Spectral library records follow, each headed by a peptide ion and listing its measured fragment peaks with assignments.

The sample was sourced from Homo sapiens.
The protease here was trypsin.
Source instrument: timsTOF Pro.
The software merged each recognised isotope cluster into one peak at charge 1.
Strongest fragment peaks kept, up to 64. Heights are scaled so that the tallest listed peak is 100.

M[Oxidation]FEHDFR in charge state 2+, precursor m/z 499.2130
231.104	3	?
267.117	10	a2
287.103	5	?
287.641	3	y4^2+
295.109	3	b2
315.004	3	?
322.186	60	y2
332.159	9	?
343.155	13	y5-18^2+
343.207	5	?
352.162	7	y5^2+
360.155	6	b3-64
368.186	3	?
373.031	8	?
401.020	5	?
424.155	13	b3
425.692	8	y6^2+
430.685	7	?
434.212	5	?
438.220	4	?
442.239	8	?
458.207	10	?
460.204	6	?
467.216	27	precursor-64^2+
496.681	3	?
497.208	4	?
512.194	3	?
529.202	9	internal-FEHD
539.193	9	?
557.249	4	y4-17
574.273	100	y4
577.328	13	?
584.258	9	?
593.197	4	?
593.227	4	?
595.215	10	?
596.321	4	?
596.354	23	?
612.241	14	b5-64
644.329	4	?
653.352	3	?
676.239	20	b5
685.304	9	y5-18
686.290	12	y5-17
688.368	3	?
703.316	87	y5
706.403	7	?
713.300	11	?
756.357	3	?
832.386	3	y6-18
844.337	3	?
850.386	37	y6
851.401	3	?
860.372	26	?
862.387	3	?
888.370	8	?
892.391	3	?
905.401	21	?
913.515	4	?
916.399	18	?
980.507	5	?
998.425	38	?
998.521	6	?
1352.645	6	?
P(correct): 0.95

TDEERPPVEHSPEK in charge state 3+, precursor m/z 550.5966
327.210	6	?
350.190	39	?
364.164	9	?
373.202	11	y3
416.255	9	?
458.222	11	?
458.274	22	?
460.241	7	y4
460.727	1	?
461.240	13	?
461.740	18	y8^2+
466.132	6	?
515.313	11	?
528.275	13	?
529.309	8	?
529.725	11	?
533.207	14	?
538.289	19	?
538.583	22	?
538.778	13	?
545.591	22	?
553.759	27	?
579.843	14	?
589.322	16	?
596.782	13	?
618.290	14	?
626.638	14	?
628.804	12	?
631.316	17	?
644.311	20	y11-17^2+
644.355	11	?
652.832	13	y11^2+
680.980	13	?
687.827	9	b12^2+
699.378	27	?
717.859	16	?
718.375	9	?
733.347	19	?
752.341	9	b13^2+
752.360	11	?
757.854	20	?
774.872	59	y13^2+
775.350	11	?
823.394	6	?
874.398	8	?
922.482	7	?
981.531	5	?
1141.560	32	?
1306.608	8	?
1315.632	26	?
1415.691	66	y12-18
1631.776	47	?
1650.788	100	?
2149.050	67	?
P(correct): 0.99

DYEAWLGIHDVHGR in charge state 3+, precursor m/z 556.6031
233.084	7	?
248.067	6	?
249.155	6	?
251.101	79	a2
258.123	6	internal-AW
261.086	7	b2-18
279.100	6	b2
289.096	7	?
320.134	6	?
334.157	7	?
352.179	9	y3-17
361.684	16	?
369.200	14	y3
375.137	8	?
387.158	6	?
388.166	16	?
408.142	35	b3
409.169	7	?
428.229	8	internal-AWLG
429.732	8	?
453.226	7	?
466.233	10	?
475.245	7	?
479.177	6	b4
490.259	20	?
527.279	8	?
540.297	7	?
542.305	6	?
549.192	6	?
569.784	8	?
583.294	32	y5
586.804	13	y10-17^2+
612.785	6	?
613.330	6	?
637.259	9	?
657.248	9	?
661.329	6	?
720.350	77	y6
722.372	9	?
727.391	8	?
730.354	9	?
782.881	6	?
798.914	8	?
816.353	7	?
829.447	6	?
833.441	23	y7
848.433	13	?
890.462	100	y8
891.451	15	?
906.435	8	?
922.405	7	?
958.498	6	?
1003.543	92	y9
1005.539	6	?
1018.538	13	?
1019.522	6	?
1189.619	80	y10
1260.657	52	y11
1371.676	10	y12-18
1389.711	55	y12
1468.772	35	?
1632.803	9	?
2059.064	10	?
2204.656	18	?
P(correct): 0.99

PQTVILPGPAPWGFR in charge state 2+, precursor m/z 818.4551
226.117	2	b2
283.139	1	?
309.155	5	b3-18
314.207	1	internal-TVI
327.165	13	b3
354.213	1	?
380.229	2	?
382.208	4	?
398.238	4	a4
408.223	11	b4-18
426.233	23	b4
427.289	1	internal-TVIL
440.250	1	?
442.264	2	internal-QTVI
495.292	1	?
511.324	7	a5
521.306	8	b5-18
539.318	33	b5
553.335	1	?
608.382	1	?
624.409	8	a6
634.391	13	b6-18
636.376	3	?
645.315	1	y5-17
652.404	31	b6
662.341	6	y5
749.458	3	b7
806.480	2	b8
830.433	6	y7
887.454	7	y8
967.484	3	y9-17
984.508	100	y9
1097.594	26	y10
1210.678	15	y11
1309.749	4	y12
1410.798	7	y13
1520.843	1	y14-18
1600.868	2	?
1617.893	11	?
1635.907	36	precursor
P(correct): 0.99

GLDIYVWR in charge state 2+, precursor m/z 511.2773
258.158	4	?
286.136	11	b3
327.147	4	?
344.173	5	y2-17
361.197	9	y2
363.201	2	?
371.225	5	a4
374.169	2	?
379.230	2	?
381.252	3	?
385.222	2	?
399.222	3	b4
419.258	3	?
432.227	3	?
449.214	2	internal-YVW
460.266	16	y3
478.259	2	?
493.225	3	?
496.257	3	?
516.282	3	?
535.326	1	?
570.790	1	?
578.022	2	?
579.314	1	?
606.280	2	?
623.332	100	y4
623.745	1	?
642.363	3	?
672.361	2	?
672.386	2	?
673.329	4	?
681.414	3	?
721.391	4	?
732.451	1	?
736.416	48	y5
739.427	2	?
763.439	5	?
820.516	5	?
834.406	4	y6-17
851.443	73	y6
861.441	2	?
867.627	1	?
909.489	5	?
1601.864	1	?
P(correct): 0.99

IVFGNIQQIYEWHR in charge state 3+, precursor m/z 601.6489
263.129	14	?
275.123	14	?
276.148	16	?
321.149	13	?
357.188	11	?
359.238	7	?
364.714	8	?
404.233	37	?
413.218	12	internal-GNIQ
418.211	20	internal-VFGN
432.227	18	internal-FGNI
463.211	14	?
463.712	26	?
482.315	18	?
486.333	12	?
489.218	38	?
499.253	10	?
525.234	12	?
526.258	16	?
531.256	12	?
560.278	23	?
562.772	15	?
569.195	13	?
580.283	14	y8^2+
592.266	12	?
595.951	19	?
610.373	12	?
619.812	13	?
627.297	33	y4
659.352	11	?
668.306	15	?
684.354	17	?
688.345	43	?
700.336	18	?
707.843	15	?
710.251	11	?
716.310	12	?
722.360	46	y11^2+
734.329	13	?
758.347	11	?
768.338	22	?
787.889	22	?
790.365	41	y5
791.366	59	?
795.373	12	?
797.429	11	?
814.405	20	?
845.442	14	y13^2+
845.925	14	?
901.499	20	?
903.445	45	y6
907.439	8	?
942.920	10	?
961.505	9	?
1006.449	8	?
1014.464	14	?
1014.481	8	y7-17
1031.513	29	y7
1142.573	12	?
1159.590	13	?
1160.552	29	?
1162.574	14	?
1445.715	36	?
1590.789	100	y12
P(correct): 0.99